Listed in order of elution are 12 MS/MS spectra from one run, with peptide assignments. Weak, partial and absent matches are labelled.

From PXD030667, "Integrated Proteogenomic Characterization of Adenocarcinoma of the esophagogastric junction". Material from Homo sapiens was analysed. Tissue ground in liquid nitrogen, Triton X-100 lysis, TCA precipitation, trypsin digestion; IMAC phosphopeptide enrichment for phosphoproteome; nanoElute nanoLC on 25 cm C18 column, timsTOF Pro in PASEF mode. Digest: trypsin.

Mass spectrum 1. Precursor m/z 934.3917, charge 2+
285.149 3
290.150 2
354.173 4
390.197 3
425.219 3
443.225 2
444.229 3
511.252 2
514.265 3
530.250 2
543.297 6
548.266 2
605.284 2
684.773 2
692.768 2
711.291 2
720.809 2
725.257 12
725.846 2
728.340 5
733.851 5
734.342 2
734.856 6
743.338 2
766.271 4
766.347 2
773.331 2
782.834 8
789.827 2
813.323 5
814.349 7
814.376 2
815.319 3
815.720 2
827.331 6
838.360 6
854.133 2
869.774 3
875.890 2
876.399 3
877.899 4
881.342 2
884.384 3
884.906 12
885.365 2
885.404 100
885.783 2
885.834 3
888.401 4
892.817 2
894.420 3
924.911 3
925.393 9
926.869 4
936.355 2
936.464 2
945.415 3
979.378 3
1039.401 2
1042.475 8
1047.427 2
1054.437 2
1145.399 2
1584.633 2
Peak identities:
290.150	y2
543.297	y4
838.360	y6
925.393	y7
1054.437	y8
684.773	y11 2+
782.834	y13 2+
814.349	b8
789.827	b14 2+
733.851	y13-H3PO4 2+
885.404	prec-H3PO4 2+
511.252	internal-PVQAD
Candidates:
#1 SSEPVQADESQS[Phospho]PRDR	probable, 85%
#2 another sequence or form	unlikely, 15%
Share of listed intensity explained: 47%
Backbone bonds with an ion: 7 of 15
Observed mass: 1866.769 Da
Order taken from the database: S1-E3, P4-V5, Q6-D8, Q11-S12, P13-R14, D15-R16

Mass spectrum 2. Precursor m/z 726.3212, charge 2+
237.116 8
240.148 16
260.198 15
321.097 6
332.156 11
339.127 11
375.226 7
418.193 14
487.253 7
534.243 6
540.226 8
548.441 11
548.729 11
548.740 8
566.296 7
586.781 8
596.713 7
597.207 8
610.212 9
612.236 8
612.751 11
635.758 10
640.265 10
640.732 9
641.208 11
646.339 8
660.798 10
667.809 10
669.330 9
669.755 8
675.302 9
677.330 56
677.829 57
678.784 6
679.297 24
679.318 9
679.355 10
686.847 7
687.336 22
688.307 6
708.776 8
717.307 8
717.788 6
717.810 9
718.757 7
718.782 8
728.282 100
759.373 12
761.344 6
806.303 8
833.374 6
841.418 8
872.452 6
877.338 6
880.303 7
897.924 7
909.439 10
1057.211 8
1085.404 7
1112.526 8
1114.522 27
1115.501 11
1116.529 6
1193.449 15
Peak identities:
260.198	y2
375.226	y3
646.339	y6
1114.522	y10
806.303	b6
877.338	b7
240.148	b2-H3PO4
321.097	b2-NH3
677.330	prec-H3PO4 2+
717.307	prec-H2O 2+
717.810	prec-NH3 2+
540.226	internal-PPNC[Carbamidomethyl]A
677.829	prec-H3PO4 2+ isotope
Candidates:
#1 RT[Phospho]PPNC[Carbamidomethyl]AAEDIK	probable, 90%
Share of listed intensity explained: 29%
Backbone bonds with an ion: 5 of 11
Observed mass: 1450.628 Da
Order taken from the database: R1-T2, P3-C6, A8-E9, I11-K12

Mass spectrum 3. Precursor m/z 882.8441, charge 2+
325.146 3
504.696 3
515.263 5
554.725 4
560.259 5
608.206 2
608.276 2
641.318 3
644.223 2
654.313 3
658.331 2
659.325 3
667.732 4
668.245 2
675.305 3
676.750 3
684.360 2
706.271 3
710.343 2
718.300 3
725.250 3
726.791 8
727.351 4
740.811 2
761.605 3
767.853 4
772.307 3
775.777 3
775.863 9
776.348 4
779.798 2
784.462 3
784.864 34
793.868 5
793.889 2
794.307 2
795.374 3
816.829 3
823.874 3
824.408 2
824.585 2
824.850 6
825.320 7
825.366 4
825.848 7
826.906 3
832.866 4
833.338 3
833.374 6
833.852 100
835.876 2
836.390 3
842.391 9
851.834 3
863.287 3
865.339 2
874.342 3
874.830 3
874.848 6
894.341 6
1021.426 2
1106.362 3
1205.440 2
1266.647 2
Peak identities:
825.320	y6
1106.362	y8
1205.440	y9
667.732	y10 2+
725.250	y11 2+
775.777	y12 2+
560.259	b5
659.325	b6
515.263	y4-H3PO4
727.351	y6-H3PO4
894.341	y7-H3PO4
504.696	y8-H3PO4 2+
726.791	y12-H3PO4 2+
641.318	b6-H2O
842.391	b8-H3PO4
833.852	prec-H3PO4 2+
874.342	prec-NH3 2+
874.848	prec-NH3 2+ isotope
Candidates:
#1 TLTDEVNS[Phospho]PDS[Phospho]DRR	confident, 99%
Share of listed intensity explained: 50%
Backbone bonds with an ion: 6 of 13
Observed mass: 1763.674 Da
Order taken from the database: T1-L2, N7-S8, P9-R14

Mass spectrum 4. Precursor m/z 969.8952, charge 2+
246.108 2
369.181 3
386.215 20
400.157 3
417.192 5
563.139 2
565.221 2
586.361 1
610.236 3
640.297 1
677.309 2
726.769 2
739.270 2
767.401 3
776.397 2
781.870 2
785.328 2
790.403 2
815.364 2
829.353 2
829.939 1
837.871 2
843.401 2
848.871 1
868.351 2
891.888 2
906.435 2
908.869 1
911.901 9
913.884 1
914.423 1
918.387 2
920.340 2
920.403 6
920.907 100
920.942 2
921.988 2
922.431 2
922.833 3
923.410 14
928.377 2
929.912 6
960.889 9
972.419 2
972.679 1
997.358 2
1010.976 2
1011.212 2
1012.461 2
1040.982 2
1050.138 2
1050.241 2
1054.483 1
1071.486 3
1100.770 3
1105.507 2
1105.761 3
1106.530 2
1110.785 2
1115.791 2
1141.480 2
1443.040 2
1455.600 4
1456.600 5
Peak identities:
386.215	y4
610.236	y6
739.270	y7
997.358	y9
417.192	b3
829.353	b7
1071.486	b9
1012.461	y10-H3PO4
1455.600	b13-H3PO4
920.907	prec-H3PO4 2+
960.889	prec-H2O 2+
1456.600	b13-H3PO4 isotope
Candidates:
#1 RMEPGEELEEEGS[Phospho]PGGR	probable, 90%
Share of listed intensity explained: 56%
Backbone bonds with an ion: 7 of 16
Observed mass: 1937.776 Da
Order taken from the database: R1-E3, P4-E7, G12-S13, P14-R17

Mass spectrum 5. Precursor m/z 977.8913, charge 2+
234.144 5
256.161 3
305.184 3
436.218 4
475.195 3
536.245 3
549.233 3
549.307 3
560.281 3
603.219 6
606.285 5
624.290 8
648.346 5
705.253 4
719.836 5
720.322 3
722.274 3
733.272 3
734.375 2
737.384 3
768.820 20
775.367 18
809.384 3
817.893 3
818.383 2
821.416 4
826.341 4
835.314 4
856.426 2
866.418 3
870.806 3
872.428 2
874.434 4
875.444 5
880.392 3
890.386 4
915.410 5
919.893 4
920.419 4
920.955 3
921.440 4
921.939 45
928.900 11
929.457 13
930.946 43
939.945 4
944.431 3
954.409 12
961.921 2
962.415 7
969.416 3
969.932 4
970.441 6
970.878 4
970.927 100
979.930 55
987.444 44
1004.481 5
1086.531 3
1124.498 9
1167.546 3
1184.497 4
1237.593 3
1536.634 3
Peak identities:
234.144	y2
305.184	y3
436.218	y4
549.307	y5
734.375	y7
821.416	y8
1536.634	y14
768.820	y14 2+
826.341	y15 2+
603.219	b6
1004.481	y10-H3PO4
1167.546	y11-H3PO4
719.836	y14-H3PO4 2+
835.314	b8-H2O
928.900	prec-H3PO4 2+
Candidates:
#1 ESSDPSSYNS[Phospho]SGQLMASK	probable, 85%
#2 another sequence or form	unlikely, 15%
Share of listed intensity explained: 15%
Backbone bonds with an ion: 9 of 17
Observed mass: 1953.768 Da
Order taken from the database: E1-S3, P5-S6, S7-S10, G12-Q13, S17-K18

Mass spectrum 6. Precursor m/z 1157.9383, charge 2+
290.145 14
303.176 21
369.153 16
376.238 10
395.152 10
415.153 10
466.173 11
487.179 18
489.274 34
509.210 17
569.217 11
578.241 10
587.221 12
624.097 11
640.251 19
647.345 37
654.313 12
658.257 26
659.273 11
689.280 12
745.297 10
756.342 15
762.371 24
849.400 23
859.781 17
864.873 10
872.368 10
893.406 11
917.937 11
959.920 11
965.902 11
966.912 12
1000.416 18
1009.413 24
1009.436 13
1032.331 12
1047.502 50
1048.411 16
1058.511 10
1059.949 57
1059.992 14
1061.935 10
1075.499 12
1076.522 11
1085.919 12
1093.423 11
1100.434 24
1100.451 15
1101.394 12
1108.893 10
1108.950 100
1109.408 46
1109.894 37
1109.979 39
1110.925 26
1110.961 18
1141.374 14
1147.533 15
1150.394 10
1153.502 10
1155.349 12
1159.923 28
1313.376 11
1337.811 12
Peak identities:
303.176	y2
489.274	y4
647.345	y6
762.371	y7
849.400	y8
1047.502	y10
959.920	y20-H3PO4 2+
745.297	b8-H3PO4
1108.950	prec-H3PO4 2+
Candidates:
#1 MS[Phospho]PMGTASGSNS[Phospho]PTSDSASVQR	unlikely, 35%
#2 MSPMGTAS[Phospho]GSNS[Phospho]PTSDSASVQR	unlikely, 20%
#3 MSPMGTASGS[Phospho]NS[Phospho]PTSDSASVQR	unlikely, 15%
#4 MSPMGT[Phospho]ASGSNS[Phospho]PTSDSASVQR	unlikely, 10%
#5 another sequence or form	unlikely, 20%
Too few site-determining ions to place the modification firmly.
Observed mass: 2313.862 Da

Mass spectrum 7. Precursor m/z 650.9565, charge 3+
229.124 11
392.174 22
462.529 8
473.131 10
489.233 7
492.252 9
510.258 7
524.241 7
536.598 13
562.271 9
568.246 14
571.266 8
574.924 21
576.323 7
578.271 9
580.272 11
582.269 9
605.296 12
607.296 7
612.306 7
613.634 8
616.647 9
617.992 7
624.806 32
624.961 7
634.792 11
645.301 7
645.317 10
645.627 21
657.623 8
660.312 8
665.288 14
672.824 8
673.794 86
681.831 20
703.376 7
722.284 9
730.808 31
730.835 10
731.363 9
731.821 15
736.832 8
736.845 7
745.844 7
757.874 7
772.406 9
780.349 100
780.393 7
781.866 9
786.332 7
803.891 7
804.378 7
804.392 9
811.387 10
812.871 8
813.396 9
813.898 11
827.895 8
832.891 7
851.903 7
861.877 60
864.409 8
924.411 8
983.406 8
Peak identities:
489.233	y4
568.246	y9 2+
673.794	y11 2+
730.808	y12 2+
780.349	y13 2+
861.877	y14 2+
574.924	y14 3+
392.174	b3
605.296	b5
731.821	b12 2+
772.406	y7-H3PO4
624.806	y11-H3PO4 2+
665.288	y11-NH3 2+
681.831	y12-H3PO4 2+
731.363	y13-H3PO4 2+
Candidates:
#1 DLYVNPNHQTS[Phospho]LGQER	likely, 75%
#2 DLYVNPNHQT[Phospho]SLGQER	unlikely, 15%
Too few site-determining ions to place the modification firmly.
Observed mass: 1949.848 Da

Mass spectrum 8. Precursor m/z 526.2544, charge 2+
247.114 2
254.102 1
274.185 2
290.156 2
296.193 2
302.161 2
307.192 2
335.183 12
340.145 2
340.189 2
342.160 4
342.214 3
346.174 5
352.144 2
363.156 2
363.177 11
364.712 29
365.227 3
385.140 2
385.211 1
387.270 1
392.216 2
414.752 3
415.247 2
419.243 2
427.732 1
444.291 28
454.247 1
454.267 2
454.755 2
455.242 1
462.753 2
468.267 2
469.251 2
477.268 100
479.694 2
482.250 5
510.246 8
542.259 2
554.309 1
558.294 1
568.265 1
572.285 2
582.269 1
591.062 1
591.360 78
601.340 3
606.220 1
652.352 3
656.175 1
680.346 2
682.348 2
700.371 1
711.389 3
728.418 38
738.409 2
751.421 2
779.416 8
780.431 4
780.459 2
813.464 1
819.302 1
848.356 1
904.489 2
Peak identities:
274.185	y2
387.270	y3
444.291	y4
591.360	y5
728.418	y6
364.712	y6 2+
711.389	y6-NH3
363.177	b4-H3PO4
510.246	b5-H3PO4
680.346	b7-H3PO4
779.416	b8-H3PO4
477.268	prec-H3PO4 2+
Candidates:
#1 GS[Phospho]VHFGLVR	confident, 99%
Share of listed intensity explained: 73%
Backbone bonds with an ion: 5 of 8
Observed mass: 1050.494 Da
Order taken from the database: G1-V3, V8-R9

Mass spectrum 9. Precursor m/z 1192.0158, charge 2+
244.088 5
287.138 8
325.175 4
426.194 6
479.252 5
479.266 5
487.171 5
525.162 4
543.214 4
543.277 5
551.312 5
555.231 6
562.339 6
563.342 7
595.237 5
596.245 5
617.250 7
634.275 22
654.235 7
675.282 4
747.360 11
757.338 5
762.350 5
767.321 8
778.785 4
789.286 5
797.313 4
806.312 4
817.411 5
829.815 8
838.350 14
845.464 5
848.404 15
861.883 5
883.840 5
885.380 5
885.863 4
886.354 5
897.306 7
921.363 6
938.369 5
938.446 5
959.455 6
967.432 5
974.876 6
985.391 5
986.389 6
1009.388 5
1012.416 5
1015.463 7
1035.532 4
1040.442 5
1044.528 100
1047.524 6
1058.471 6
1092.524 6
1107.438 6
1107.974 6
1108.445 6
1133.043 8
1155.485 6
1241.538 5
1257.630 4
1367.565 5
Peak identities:
634.275	y5
747.360	y6
848.404	y7
1044.528	y9
1257.630	y11
244.088	b3
617.250	y5-NH3
555.231	b6-H3PO4
1241.538	b12-H3PO4
Candidates:
#1 DGALES[Phospho]QDTENVPVTLSEENR	possible, 50%
#2 DGALESQDT[Phospho]ENVPVTLSEENR	unlikely, 35%
Too few site-determining ions to place the modification firmly.
Observed mass: 2382.017 Da

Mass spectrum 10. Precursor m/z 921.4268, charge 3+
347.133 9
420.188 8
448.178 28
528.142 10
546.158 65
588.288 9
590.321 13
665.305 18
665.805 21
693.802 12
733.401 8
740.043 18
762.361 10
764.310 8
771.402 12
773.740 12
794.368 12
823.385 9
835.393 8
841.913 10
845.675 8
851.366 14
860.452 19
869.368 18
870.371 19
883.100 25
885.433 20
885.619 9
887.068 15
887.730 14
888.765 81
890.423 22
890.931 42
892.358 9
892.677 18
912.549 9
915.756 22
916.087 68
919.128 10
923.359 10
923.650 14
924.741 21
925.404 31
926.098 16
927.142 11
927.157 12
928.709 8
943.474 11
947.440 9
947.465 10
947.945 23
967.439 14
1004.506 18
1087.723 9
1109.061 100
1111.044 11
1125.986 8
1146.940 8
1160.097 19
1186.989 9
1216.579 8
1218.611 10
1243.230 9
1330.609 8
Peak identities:
590.321	y6
860.452	y10
841.913	y17 2+
890.423	y18 2+
947.465	y19 2+
1109.061	y22 2+
546.158	b4
869.368	b7
347.133	b3-H3PO4
448.178	b4-H3PO4
528.142	b4-H2O
771.402	b7-H3PO4
851.366	b7-H2O
885.433	b8-H3PO4
888.765	prec-H3PO4 3+
915.756	prec-NH3 3+
870.371	b7 isotope
890.931	y18 2+ isotope
916.087	prec-NH3 3+ isotope
Candidates:
#1 S[Phospho]YNTPLLNPVQEHEAEGAAAGGTSIR	likely, 80%
#2 SYNT[Phospho]PLLNPVQEHEAEGAAAGGTSIR	unlikely, 10%
Too few site-determining ions to place the modification firmly.
Observed mass: 2761.259 Da

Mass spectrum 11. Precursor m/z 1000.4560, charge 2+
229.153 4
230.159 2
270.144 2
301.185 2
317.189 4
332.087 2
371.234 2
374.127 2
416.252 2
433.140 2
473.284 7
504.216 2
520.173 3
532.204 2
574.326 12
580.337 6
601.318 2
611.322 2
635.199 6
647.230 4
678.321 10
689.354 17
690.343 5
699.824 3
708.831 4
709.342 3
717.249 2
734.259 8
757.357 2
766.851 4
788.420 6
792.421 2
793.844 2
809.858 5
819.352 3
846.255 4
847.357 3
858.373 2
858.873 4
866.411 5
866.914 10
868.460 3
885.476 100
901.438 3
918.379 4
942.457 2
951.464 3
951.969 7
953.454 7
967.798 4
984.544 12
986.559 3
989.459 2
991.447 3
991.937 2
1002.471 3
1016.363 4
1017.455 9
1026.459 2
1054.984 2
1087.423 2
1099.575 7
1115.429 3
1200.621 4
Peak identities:
317.189	y3
473.284	y5
574.326	y6
689.354	y7
788.420	y8
885.476	y9
984.544	y10
1099.575	y11
1200.621	y12
858.873	y16 2+
371.234	b4
1016.363	b9
1115.429	b10
868.460	y9-NH3
708.831	y14-H3PO4 2+
809.858	y16-H3PO4 2+
866.411	y17-H3PO4 2+
918.379	b9-H3PO4
1017.455	b10-H3PO4
951.464	prec-H3PO4 2+
991.447	prec-H2O 2+
991.937	prec-NH3 2+
951.969	prec-H3PO4 2+ isotope
Candidates:
#1 GLLSDS[Phospho]M[Oxidation]TDVPVDTGVAAR	likely, 75%
#2 GLLS[Phospho]DSM[Oxidation]TDVPVDTGVAAR	unlikely, 20%
Too few site-determining ions to place the modification firmly.
Observed mass: 1998.897 Da

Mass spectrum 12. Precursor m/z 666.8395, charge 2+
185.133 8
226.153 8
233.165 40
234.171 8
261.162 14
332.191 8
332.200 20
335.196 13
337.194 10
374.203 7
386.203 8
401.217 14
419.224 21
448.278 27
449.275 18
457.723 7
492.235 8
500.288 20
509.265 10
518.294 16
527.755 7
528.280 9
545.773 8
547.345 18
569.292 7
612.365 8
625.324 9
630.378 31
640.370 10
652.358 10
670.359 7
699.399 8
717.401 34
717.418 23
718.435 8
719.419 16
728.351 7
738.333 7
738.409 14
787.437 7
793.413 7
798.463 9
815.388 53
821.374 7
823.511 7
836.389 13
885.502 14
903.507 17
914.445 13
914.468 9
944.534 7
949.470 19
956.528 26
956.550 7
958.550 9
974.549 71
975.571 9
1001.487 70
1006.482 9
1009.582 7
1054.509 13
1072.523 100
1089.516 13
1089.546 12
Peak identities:
335.196	y3
448.278	y4
547.345	y5
728.351	y6
815.388	y7
914.468	y8
1001.487	y9
1072.523	y10
261.162	b2
332.200	b3
419.224	b4
518.294	b5
630.378	y6-H3PO4
717.418	y7-H3PO4
903.507	y9-H3PO4
492.235	y9-H2O 2+
974.549	y10-H3PO4
1054.509	y10-H2O
527.755	y10-H2O 2+
401.217	b4-H2O
500.288	b5-H2O
787.437	b8-H3PO4
233.165	a2
Candidates:
#1 FLASVST[Phospho]VLTSK	probable, 90%
#2 FLASVS[Phospho]TVLTSK	unlikely, 5%
Too few site-determining ions to place the modification firmly.
Share of listed intensity explained: 59%
Backbone bonds with an ion: 8 of 11
Observed mass: 1331.664 Da
Order taken from the database: F1-L2, T10-K12